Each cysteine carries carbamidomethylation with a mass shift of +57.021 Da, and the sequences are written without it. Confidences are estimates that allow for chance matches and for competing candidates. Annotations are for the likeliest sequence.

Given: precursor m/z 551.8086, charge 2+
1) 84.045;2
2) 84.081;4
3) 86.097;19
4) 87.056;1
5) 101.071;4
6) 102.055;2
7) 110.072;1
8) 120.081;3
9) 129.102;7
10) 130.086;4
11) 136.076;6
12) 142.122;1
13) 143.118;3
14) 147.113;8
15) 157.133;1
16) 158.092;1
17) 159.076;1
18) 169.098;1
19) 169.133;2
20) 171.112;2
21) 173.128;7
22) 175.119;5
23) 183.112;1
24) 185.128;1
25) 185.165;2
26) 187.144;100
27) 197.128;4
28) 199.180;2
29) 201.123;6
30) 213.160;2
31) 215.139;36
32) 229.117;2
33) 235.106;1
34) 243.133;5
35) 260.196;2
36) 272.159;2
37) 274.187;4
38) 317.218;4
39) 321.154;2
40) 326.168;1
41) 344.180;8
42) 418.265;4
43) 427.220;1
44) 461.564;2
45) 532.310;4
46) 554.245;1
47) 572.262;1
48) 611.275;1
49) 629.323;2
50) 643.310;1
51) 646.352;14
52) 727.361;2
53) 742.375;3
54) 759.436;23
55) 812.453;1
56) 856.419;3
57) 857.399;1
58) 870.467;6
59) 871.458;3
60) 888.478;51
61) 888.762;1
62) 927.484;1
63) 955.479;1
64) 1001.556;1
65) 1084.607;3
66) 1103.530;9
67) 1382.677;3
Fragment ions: {"147.11": "y1", "260.20": "y2", "317.22": "y3", "418.27": "y4", "532.31": "y5", "646.35": "y6", "759.44": "y7", "888.48": "y8", "1001.56": "y9", "215.14": "b2", "344.18": "b3", "129.10": "y1-H2O", "130.09": "y1-NH3", "629.32": "y6-NH3", "870.47": "y8-H2O", "871.46": "y8-NH3", "197.13": "b2-H2O", "326.17": "b3-H2O", "187.14": "a2", "143.12": "internal GL-CO", "159.08": "internal TG", "171.11": "internal GL", "243.13": "internal LE", "272.16": "internal TGL", "84.05": "Imm-E-H2O", "84.08": "Imm-K-NH3", "86.10": "Imm-L/I", "87.06": "Imm-N", "102.06": "Imm-E"}
Top hit: TLELNNTGLK
ID confidence: 99%
Mods: none | Molecular formula: C47H83N13O17 | Precursor mass error: -0.3 ppm | Share of listed intensity explained: 78% | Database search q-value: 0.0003 | Residues whose order the peaks leave open: none

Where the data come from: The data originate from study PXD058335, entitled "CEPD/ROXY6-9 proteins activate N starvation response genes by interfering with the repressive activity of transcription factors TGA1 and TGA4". The sample material stems from Arabidopsis thaliana. Proximity labeling (TurboID) was used to identify proteins near the glutaredoxin-like protein ROXY9/CEPD in Arabidopsis roots, to understand how CEPDs activate nitrogen starvation response genes through TGA1/TGA4 transcription factors. Roots from UBQ10:HA2-TurboID-ROXY9 lines (cepd quadruple mutant background) and a UBQ10:HA2-TurboID control line, grown under full-nutrition or full-to-low nitrogen transfer regimes, were biotin-labeled in 4 independent experiments. The sample: strain: Col-0; material: root; treatment: biotin 150 µM, 1 h; extract: streptavidin pull-down of biotinylated proteins. Enzyme used for proteolysis: trypsin. The mass spectrometer was Q Exactive HF. Where isotope peaks gave a fragment's charge, it was converted to its singly charged m/z.